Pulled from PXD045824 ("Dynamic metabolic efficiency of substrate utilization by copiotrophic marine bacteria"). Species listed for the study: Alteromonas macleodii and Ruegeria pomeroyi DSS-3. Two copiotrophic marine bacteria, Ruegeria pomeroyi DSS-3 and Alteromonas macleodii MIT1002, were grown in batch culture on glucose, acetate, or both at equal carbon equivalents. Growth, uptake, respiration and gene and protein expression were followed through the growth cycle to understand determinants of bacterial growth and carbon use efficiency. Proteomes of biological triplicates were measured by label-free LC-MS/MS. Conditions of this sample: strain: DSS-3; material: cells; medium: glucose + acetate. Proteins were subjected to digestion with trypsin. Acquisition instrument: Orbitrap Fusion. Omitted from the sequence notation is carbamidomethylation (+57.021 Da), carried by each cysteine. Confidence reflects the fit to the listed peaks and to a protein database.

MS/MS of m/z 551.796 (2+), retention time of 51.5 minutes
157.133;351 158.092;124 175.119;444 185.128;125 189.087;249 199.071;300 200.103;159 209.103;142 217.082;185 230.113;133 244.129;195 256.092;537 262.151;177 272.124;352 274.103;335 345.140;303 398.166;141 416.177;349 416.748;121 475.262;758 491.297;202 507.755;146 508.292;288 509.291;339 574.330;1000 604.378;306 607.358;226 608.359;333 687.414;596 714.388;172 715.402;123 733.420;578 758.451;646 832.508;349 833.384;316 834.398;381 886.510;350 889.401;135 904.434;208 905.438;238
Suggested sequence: DTGAAIVGATAR (99%)
Formula: C45H79N15O17; Calculated mass: 1101.5778 Da; Explained intensity: 59%; Bond coverage: 7 of 11; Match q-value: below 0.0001; From protein: Thymidine phosphorylase (deoA, Q5LPB9); Protein's organism: Ruegeria pomeroyi
Fragment ions: 157.133 [int AI-CO] | 158.092 [y1-NH3] | 175.119 [y1] | 185.128 [int AI] | 189.087 [a2] | 199.071 [b2-H2O] | 200.103 [int GAA] | 217.082 [b2] | 230.113 [int TGA] | 244.129 [int ATA] | 256.092 [b3-H2O] | 274.103 [b3] | 345.140 [b4] | 398.166 [b5-H2O] | 416.177 [b5] | 475.262 [y5] | 574.330 [y6] | 687.414 [y7] | 758.451 [y8] | 886.510 [y10]